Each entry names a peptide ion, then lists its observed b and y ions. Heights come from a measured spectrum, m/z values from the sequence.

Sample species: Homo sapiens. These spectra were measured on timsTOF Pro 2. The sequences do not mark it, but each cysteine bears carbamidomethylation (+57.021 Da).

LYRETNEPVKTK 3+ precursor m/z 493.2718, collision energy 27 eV
248.160  45 <y2>
277.155  35 <b2>
286.692  32 <y5++>
376.255  27 <y3>
389.198  54 <b6++>
433.256  43 <b3>
453.719  27 <b7++>
475.324  27 <y4>
502.246  28 <b8++>
562.298  31 <b4>
572.377  100 <y5>
601.330  51 <y10++>
663.346  18 <b5>
666.351  54 <b11++>
682.862  40 <y11++>
701.419  20 <y6>
777.389  28 <b6>
815.462  28 <y7>
906.432  22 <b7>
916.510  27 <y8>
1102.553  24 <b9>

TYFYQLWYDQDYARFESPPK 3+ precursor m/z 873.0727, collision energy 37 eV
265.118  55 <b2>
412.187  39 <b3>
428.250  40 <y4>
575.250  78 <b4>
605.299  41 <y10++>
703.309  31 <b5>
726.841  42 <y12++>
808.373  56 <y13++>
816.393  24 <b6>
901.413  54 <y14++>
931.500  23 <y8>
957.955  34 <y15++>
1002.472  43 <b7>
1021.984  59 <y16++>
1103.516  42 <y17++>
1177.050  100 <y18++>
1209.590  48 <y10>
1258.582  43 <y19++>
1280.562  41 <b9>
1337.648  44 <y11>

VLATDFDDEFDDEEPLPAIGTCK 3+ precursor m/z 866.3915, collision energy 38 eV
284.197  11 <b3>
373.697  33 <y7++>
408.191  15 <y3>
430.239  25 <y8++>
465.213  57 <y4>
478.765  56 <y9++>
500.271  12 <b5>
543.287  20 <y10++>
578.297  20 <y5>
647.340  16 <b6>
649.334  16 <y6>
746.387  93 <y7>
762.367  26 <b7>
796.369  6 <y14++>
859.471  12 <y8>
877.394  11 <b8>
918.404  18 <y16++>
956.523  100 <y9>
975.917  16 <y17++>
1006.436  22 <b9>
1085.566  16 <y10>
1153.505  17 <b10>
1268.532  9 <b11>
1329.635  9 <y12>
1383.559  3 <b12>
1444.662  10 <y13>
1512.601  2 <b13>
1641.644  10 <b14>

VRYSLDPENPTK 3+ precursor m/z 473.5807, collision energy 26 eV
343.179  70 <y6++>
345.213  46 <y3>
459.256  39 <y4>
506.272  100 <b4>
588.299  71 <y5>
619.356  44 <b5>
660.333  30 <y11++>
685.352  69 <y6>
734.383  60 <b6>
800.378  23 <y7>

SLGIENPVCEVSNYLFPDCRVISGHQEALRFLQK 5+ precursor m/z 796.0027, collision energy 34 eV
614.314  86 <b6>
635.357  90 <y10++>
711.367  87 <b7>
810.436  51 <b8>
970.466  55 <b9>
971.526  72 <y16++>
1004.589  57 <y8>
1099.509  70 <b10>
1132.647  32 <y9>
1198.577  11 <b11>
1207.642  100 <y20++>
1285.609  76 <b12>
1389.711  12 <y23++>

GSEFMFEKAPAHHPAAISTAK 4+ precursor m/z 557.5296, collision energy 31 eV
319.198  41 <y3>
379.724  34 <y8++>
406.230  38 <y4>
421.172  34 <b4>
448.253  18 <y9++>
516.783  22 <y10++>
519.314  22 <y5>
552.212  20 <b5>
552.301  33 <y11++>
590.351  13 <y6>
600.828  43 <y12++>
636.346  30 <y13++>
661.388  42 <y7>
700.394  19 <y14++>
758.441  100 <y8>
764.915  76 <y15++>
838.449  26 <y16++>
854.899  20 <b16++>
895.500  34 <y9>
903.970  29 <y17++>
977.504  11 <y18++>
1032.558  15 <y10>
1200.648  16 <y12>
1271.686  12 <y13>
1332.604  14 <b12>

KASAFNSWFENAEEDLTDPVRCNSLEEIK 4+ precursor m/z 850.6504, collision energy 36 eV
358.208  29 <b4>
505.277  27 <b5>
518.282  18 <y4>
520.253  50 <b9++>
584.775  3 <b10++>
619.320  30 <b6>
631.366  18 <y5>
641.796  61 <b11++>
672.851  37 <y11++>
677.315  61 <b12++>
706.352  29 <b7>
718.398  15 <y6>
730.364  41 <y12++>
741.836  34 <b13++>
780.888  37 <y13++>
832.441  38 <y7>
837.430  39 <y14++>
863.871  29 <b15++>
892.431  44 <b8>
894.943  87 <y15++>
959.465  37 <y16++>
1023.986  100 <y17++>
1028.450  12 <b18++>
1039.500  25 <b9>
1059.505  36 <y18++>
1116.526  64 <y19++>
1168.542  29 <b10>
1181.047  28 <y20++>
1254.582  27 <y21++>
1282.585  21 <b11>
1284.577  17 <b22++>
1344.694  32 <y11>
1347.621  29 <y22++>
1353.622  32 <b12>

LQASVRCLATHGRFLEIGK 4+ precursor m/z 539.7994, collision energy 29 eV
204.134  57 <y2>
242.150  54 <b2>
313.187  40 <b3>
317.218  67 <y3>
446.261  50 <y4>
500.274  50 <b9++>
528.801  50 <y9++>
559.345  21 <y5>
579.325  53 <y10++>
614.844  100 <y11++>
647.838  86 <b12++>
799.423  79 <b14++>
815.419  43 <b7>
919.536  71 <y8>
920.486  51 <b16++>
958.020  71 <y17++>
1157.643  39 <y10>

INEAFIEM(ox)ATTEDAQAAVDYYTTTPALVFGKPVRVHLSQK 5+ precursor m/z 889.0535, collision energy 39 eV
357.177  72 <b3>
428.214  56 <b4>
475.287  78 <y4>
575.282  94 <b5>
596.370  7 <y10++>
688.366  80 <b6>
747.949  65 <y13++>
804.491  87 <y14++>
888.536  48 <y16++>
939.060  67 <y17++>
989.583  60 <y18++>
1035.482  48 <b9>
1040.107  35 <y19++>
1121.639  64 <y20++>
1203.171  62 <y21++>
1260.684  100 <y22++>
1538.317  7 <y28++>
1552.684  7 <b14>